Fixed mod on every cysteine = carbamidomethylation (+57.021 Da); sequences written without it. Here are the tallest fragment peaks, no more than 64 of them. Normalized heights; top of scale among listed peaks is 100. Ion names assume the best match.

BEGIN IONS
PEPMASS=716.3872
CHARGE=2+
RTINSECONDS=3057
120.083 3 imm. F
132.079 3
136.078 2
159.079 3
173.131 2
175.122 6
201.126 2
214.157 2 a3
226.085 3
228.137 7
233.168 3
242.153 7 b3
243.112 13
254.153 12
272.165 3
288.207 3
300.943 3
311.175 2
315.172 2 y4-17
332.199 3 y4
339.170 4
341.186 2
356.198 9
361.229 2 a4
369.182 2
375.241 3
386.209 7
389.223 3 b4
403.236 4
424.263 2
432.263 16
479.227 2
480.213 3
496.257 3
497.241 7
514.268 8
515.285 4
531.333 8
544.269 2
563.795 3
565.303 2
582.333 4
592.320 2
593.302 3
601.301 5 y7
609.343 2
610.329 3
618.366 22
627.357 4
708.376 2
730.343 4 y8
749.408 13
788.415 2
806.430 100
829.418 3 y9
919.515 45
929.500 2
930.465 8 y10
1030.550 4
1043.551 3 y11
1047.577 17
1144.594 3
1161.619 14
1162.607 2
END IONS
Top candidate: AGIFITVEGPDGAGK 90%
Modifications: none | Molecular formula: C64H102N16O21 | Calculated mass: 1430.7405 Da | Share of listed intensity explained: 10% | Protein match: Thymidylate kinase (tmk, A0AAW8R622) | Position in protein: 2-16 | Species: Carnobacterium divergens | Measured neutral mass: 1430.760 Da | Residues the ladder does not order: A1-I3, G9-D11, G12-K15

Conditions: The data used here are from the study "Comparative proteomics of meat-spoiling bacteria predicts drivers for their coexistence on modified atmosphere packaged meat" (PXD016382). The sample: material: bacterial cells; medium: meat simulation medium; time: exponential growth phase. Enzymatic digestion was performed using trypsin. The instrument in this experiment was Q Exactive HF-X; ions were fragmented by HCD.